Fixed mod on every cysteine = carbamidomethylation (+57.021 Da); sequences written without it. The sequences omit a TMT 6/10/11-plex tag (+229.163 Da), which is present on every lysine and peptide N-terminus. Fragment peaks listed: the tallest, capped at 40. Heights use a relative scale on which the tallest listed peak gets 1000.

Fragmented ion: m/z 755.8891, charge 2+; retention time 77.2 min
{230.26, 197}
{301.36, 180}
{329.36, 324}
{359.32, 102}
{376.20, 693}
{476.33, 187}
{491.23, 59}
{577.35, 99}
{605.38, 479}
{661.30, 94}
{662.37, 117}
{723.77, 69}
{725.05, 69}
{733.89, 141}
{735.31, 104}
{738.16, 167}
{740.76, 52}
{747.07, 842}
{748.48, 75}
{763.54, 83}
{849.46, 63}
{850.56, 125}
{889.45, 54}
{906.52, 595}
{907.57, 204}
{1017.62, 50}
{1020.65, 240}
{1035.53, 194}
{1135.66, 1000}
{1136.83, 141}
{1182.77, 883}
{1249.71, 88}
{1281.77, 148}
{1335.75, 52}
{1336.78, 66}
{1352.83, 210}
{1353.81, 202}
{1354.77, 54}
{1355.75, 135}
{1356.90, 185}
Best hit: VFEGTSGIDNSR (0.99)
Elemental formula: C61[13C]4H104N17[15N]O23; Error: +0.7 ppm; Cleavages seen: 11 of 11; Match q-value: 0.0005; Protein match: Vacuolar proton pump subunit B (PAPYR_10012, A0ABQ8U8N5); Peptide ends: one end was not made by the enzyme
Peak identities: 376.20 [y3] | 491.23 [y4] | 661.30 [y6] | 748.48 [y7] | 849.46 [y8] | 906.52 [y9] | 1035.53 [y10] | 1182.77 [y11] | 329.36 [b1] | 476.33 [b2] | 605.38 [b3] | 662.37 [b4] | 763.54 [b5] | 850.56 [b6] | 907.57 [b7] | 1020.65 [b8] | 1135.66 [b9] | 1249.71 [b10] | 1336.78 [b11] | 359.32 [y3-NH3] | 1017.62 [y10-H2O] | 301.36 [a1] | 577.35 [a3] | 747.07 [prec-H2O++] | 1136.83 [b9 13C]

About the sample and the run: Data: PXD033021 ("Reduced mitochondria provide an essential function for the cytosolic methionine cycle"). organism=Paratrimastix pyriformis. The digestion used trypsin. How were the spectra acquired? On Orbitrap Fusion, using CID. Low-resolution MS/MS; allow 0.5 m/z on fragment masses.